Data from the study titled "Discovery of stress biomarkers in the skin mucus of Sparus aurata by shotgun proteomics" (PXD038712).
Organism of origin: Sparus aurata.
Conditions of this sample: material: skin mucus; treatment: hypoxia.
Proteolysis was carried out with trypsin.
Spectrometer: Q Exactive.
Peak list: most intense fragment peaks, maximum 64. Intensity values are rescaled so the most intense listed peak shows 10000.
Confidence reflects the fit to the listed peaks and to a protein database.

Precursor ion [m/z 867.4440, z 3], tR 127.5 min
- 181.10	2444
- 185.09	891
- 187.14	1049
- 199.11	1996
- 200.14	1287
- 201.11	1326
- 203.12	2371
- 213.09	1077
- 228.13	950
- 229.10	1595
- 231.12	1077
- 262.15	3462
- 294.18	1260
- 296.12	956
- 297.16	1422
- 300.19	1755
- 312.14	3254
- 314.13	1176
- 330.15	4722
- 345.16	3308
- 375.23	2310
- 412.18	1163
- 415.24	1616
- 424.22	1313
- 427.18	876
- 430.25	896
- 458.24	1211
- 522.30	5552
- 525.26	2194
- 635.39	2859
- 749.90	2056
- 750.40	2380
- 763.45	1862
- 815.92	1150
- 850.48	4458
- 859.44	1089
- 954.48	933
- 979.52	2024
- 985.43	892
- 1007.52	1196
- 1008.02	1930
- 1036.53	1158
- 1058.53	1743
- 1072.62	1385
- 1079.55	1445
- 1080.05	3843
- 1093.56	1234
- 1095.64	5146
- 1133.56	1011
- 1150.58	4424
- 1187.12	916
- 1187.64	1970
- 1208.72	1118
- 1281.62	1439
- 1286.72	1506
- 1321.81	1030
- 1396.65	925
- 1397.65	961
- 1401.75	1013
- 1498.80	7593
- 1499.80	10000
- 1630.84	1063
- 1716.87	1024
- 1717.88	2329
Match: MPTISGPSLSMPDVDFNLRGPQLK (prob. 90%)
Mods: none | Calculated monoisotopic mass: 2599.3138 Da | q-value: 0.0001 | Organism: Sparus aurata | Neutral mass: 2599.310 Da | Order not shown by the fragments: M1-P2, S5-G6, P7-L9, S10-M11, F16-K24
Peak identities: 201.11 (a2), 229.10 (b2), 312.14 (b3-H2O), 330.15 (b3), 427.18 (int. PDVD), 749.90 (y13++), 750.40 (y13++ 13C), 1007.52 (y18++), 1008.02 (y18++ 13C), 1072.62 (y9), 1079.55 (y20++), 1187.64 (y10), 1286.72 (y11), 1401.75 (y12), 1498.80 (y13), 1499.80 (y13 13C), 1716.87 (y15)
Likely interfering peptide: MVNISEQFGPTDMGNESQIFISR, 3+, precursor 867.41. Ions: 231.12 (b2), 262.15 (y2), 345.16 (b3), 375.23 (y3), 458.24 (b4), 522.30 (y4), 635.39 (y5), 763.45 (y6), 850.48 (y7), 979.52 (y8), 1093.56 (y9), 1150.58 (y10), 1281.62 (y11), 1396.65 (y12)